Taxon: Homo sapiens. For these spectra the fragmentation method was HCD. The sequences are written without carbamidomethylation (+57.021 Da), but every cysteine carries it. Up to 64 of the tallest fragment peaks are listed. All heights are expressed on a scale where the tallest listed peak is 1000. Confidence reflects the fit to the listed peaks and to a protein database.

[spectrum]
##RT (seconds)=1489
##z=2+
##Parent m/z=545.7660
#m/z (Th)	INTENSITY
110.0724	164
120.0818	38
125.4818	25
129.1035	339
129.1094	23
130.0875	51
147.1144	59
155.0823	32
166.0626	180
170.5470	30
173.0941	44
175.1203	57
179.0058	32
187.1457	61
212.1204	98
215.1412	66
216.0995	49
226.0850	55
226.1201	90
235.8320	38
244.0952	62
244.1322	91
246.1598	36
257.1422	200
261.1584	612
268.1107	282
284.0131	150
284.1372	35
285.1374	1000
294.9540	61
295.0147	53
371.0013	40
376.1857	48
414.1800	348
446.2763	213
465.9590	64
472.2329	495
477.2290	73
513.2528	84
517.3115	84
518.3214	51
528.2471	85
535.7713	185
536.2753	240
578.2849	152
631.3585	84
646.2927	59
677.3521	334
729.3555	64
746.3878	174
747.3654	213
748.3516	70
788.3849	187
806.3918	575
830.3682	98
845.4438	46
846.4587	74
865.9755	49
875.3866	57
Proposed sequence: FHEVTTDNK
Chance of being right: 99%
Modifications: none; Molecular formula: C47H71N13O17; Calculated monoisotopic mass: 1089.5091 Da; Intensity explained: 59%; Bonds covered: 8 of 8; Source protein: Glycine receptor subunit alpha-3 (GLRA3, O75311); Protein positions: 141-149; Protein's organism: Homo sapiens; Residues whose order the peaks leave open: none
Peak labels:
b2	285.14
y2	261.16
y7	806.39
y8^2	472.23
b3	414.18
y1-H2O	129.10
y6	677.35
a2	257.14
y7-H2O	788.38
Imm-H	110.07
y5	578.28
b7	830.37
y2-NH3	244.13
b4	513.25
y4	477.23
y1	147.11
y1-NH3	130.09
y3	376.19
Imm-F	120.08